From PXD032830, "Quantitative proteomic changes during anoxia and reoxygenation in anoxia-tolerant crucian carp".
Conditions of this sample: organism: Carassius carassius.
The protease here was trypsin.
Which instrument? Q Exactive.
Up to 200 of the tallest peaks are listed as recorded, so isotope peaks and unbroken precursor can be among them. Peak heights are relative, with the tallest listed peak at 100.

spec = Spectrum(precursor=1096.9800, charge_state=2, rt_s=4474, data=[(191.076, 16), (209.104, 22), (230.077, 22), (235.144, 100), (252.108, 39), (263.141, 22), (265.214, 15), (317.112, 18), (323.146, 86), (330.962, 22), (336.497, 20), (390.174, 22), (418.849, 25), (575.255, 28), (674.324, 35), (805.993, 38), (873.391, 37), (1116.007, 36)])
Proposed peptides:
1) YVSSGM[Oxidation]DGSAGQSLYVANHAY (confidence 0.60)
Observed mass: 2191.945 Da
Fragment matches: a2 (235.144); internal-ANH (323.146); y6 (674.324); y5 (575.255); b2 (263.141); y3 (390.174)